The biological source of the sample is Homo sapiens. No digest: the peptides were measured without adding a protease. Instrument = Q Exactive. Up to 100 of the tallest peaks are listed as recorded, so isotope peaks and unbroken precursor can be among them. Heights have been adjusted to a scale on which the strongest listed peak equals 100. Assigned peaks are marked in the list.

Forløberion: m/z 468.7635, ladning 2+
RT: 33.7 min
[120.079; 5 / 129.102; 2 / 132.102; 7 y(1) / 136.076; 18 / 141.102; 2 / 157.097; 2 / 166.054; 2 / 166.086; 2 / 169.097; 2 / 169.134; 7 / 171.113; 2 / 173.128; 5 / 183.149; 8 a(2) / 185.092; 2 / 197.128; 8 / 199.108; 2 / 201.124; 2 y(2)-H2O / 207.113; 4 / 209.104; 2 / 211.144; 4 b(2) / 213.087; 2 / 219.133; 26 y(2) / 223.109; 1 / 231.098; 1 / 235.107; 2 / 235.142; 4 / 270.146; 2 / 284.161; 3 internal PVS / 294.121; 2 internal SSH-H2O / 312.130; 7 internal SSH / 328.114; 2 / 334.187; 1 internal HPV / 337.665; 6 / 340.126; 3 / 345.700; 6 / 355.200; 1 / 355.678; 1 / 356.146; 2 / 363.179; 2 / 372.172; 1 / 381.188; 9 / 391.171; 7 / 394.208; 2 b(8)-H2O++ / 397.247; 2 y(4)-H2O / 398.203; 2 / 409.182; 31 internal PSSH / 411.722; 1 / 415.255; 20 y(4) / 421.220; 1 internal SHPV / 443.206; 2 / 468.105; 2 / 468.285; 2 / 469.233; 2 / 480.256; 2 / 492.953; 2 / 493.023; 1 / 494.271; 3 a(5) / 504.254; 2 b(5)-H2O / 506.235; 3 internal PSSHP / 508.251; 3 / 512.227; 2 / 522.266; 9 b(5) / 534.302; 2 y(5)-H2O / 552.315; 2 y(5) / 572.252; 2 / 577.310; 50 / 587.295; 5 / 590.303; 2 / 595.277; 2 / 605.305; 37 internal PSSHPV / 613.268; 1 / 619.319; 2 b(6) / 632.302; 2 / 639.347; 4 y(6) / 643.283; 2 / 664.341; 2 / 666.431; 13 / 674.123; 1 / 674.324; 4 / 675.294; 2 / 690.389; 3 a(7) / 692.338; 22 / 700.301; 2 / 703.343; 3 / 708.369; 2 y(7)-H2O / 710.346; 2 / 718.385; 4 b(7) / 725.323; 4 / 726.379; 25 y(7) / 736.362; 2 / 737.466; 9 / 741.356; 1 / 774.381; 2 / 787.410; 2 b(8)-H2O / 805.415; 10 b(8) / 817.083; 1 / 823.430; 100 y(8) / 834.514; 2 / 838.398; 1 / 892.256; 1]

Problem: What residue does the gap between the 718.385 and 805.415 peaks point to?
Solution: A residue mass of 87.032, that of serine (S), matches the observed gap of 87.030.

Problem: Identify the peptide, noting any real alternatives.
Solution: IPSSHPVSL (0.99)

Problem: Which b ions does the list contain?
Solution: b2, b5, b6, b7 and b8.

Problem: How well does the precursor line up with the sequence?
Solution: Calculated m/z 468.7611 implies an error of +5.1 ppm.

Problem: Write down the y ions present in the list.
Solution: y1, y2, y4, y5, y6, y7 and y8.

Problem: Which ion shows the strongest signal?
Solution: You are looking at y(8) at m/z 823.430, which corresponds to the last 8 residues (PSSHPVSL), charge 1+.